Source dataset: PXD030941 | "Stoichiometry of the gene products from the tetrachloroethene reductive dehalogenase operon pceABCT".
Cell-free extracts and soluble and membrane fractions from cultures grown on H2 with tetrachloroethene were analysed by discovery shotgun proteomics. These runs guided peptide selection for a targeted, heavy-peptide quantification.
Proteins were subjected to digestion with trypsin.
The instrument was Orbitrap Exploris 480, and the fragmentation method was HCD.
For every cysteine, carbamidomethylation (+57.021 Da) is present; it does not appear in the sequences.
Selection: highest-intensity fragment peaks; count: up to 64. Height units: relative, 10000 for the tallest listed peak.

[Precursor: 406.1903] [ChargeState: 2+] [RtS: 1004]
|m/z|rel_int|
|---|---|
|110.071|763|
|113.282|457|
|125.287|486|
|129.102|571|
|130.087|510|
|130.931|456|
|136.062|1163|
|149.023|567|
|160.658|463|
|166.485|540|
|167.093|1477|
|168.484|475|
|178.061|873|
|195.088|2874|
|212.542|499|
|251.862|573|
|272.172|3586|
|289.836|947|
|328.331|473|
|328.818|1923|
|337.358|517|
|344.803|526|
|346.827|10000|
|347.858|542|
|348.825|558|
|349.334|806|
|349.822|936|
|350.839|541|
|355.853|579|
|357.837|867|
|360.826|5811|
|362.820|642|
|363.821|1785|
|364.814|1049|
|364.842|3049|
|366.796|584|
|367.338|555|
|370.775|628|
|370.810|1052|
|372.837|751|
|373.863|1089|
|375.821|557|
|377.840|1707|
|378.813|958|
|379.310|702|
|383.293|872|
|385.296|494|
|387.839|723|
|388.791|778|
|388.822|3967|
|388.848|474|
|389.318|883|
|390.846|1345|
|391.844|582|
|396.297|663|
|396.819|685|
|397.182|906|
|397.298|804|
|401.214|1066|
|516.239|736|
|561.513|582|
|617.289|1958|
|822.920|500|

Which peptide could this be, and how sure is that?
1. GHTDEPR	95%

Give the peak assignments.
  272.172 y(2)
  401.214 y(3)
  516.239 y(4)
  617.289 y(5)
  195.088 b(2)
  167.093 a(2)
  397.182 precursor-18^2+
  110.071 H immonium

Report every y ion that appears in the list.
y2, y3, y4 and y5.

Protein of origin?
DNA-directed RNA polymerase subunit alpha (rpoA, A0A857DEH5), residues 89 to 95.